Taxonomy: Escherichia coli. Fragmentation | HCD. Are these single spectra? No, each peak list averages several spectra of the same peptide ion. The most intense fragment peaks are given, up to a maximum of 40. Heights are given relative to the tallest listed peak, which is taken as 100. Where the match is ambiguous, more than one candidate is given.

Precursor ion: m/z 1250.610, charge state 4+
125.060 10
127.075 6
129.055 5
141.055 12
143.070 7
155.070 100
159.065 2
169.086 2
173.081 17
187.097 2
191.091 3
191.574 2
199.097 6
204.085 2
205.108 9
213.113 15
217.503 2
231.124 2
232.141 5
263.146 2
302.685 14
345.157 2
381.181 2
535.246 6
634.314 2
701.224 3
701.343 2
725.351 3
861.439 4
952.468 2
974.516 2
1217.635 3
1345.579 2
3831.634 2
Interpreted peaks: [(232.14, "y2"), (535.25, "y5"), (634.31, "y6"), (725.35, "b8"), (861.44, "y8"), (952.47, "b10"), (974.52, "y9"), (1217.64, "y12")]
Top candidate: Q(pyro)DLATGGVQVLSSTFLDETPSLAPNGTMVIYSSSQGM(ox)GSVLNLVSTDGR
Estimated probability: 0.30
Competing matches: Q(pyro)DLATGGVQVLSSTFLDETPSLAPNGTM(ox)VIYSSSQGMGSVLNLVSTDGR [0.30]
The fragments leave the site open.